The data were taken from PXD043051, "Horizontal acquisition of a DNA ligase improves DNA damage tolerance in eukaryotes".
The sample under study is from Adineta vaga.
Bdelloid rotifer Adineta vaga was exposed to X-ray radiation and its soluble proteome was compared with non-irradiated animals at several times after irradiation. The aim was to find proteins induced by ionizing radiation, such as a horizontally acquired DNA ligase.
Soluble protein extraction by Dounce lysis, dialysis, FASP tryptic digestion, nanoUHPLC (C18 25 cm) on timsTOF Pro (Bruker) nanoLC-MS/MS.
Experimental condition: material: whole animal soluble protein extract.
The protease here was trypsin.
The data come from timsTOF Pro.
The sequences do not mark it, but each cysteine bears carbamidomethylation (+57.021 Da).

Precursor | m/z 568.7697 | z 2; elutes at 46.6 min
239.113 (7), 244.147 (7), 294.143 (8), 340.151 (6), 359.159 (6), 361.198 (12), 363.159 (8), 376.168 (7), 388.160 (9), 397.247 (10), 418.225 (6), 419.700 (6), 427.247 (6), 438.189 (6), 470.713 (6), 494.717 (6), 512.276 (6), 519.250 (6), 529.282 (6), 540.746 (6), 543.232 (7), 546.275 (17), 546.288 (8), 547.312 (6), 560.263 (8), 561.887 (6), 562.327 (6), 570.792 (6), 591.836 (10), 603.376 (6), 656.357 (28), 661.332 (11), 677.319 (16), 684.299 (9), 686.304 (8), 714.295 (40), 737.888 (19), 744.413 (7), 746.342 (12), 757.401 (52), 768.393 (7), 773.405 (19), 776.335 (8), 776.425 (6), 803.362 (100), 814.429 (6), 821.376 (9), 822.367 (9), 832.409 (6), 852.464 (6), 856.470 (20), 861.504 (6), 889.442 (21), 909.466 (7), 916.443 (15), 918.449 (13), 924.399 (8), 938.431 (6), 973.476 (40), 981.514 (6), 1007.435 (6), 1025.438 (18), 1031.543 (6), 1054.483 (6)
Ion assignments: y2 (361.198), y3 (418.225), y4 (546.275), p-NH3++ (560.263), y5 (677.319), y6 (746.342), b8 (776.335), y7 (803.362), y8 (916.443), y9 (973.476)
Top hit: YGLGS[-18.0106]MQGWR
Confidence: probable, 90%
Monoisotopic mass: 1135.5233 Da
Precursor error: +1.4 ppm
Explained intensity: 30%
Bonds covered: 8 of 9
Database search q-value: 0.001